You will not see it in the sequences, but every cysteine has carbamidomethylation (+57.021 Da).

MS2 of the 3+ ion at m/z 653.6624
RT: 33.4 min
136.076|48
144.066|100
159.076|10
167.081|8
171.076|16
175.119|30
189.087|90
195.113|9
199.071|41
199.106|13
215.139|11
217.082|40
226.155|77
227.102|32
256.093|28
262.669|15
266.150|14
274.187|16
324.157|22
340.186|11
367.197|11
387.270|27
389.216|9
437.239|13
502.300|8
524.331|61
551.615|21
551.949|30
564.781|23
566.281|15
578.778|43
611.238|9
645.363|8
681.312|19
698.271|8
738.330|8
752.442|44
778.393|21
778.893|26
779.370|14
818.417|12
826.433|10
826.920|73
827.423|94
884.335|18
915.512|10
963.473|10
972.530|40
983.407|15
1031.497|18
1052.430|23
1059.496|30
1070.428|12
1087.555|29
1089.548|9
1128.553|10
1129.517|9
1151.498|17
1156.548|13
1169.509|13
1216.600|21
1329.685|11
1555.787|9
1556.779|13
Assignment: SAPSVTLFPPS[Formyl]SEELGANK - 15% or SAPSVTLFPPSS[Formyl]EELGANK - 15% or something else - 70%
The site of the modification is ambiguous.
Observed mass: 1957.965 Da
Explained peaks under the best match:
578.778	y_11^2
1059.496	y_10
1156.548	y_11
159.076	b_2
389.216	y_4
195.113	y_4^2
502.300	y_5

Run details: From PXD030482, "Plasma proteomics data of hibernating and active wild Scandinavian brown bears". Derived from Ursus arctos arctos. Conditions of this sample: material: blood plasma (EDTA); extract: 50K MWCO filter permeate. The digesting enzyme was trypsin. Spectra from Q Exactive HF, fragmentation method HCD.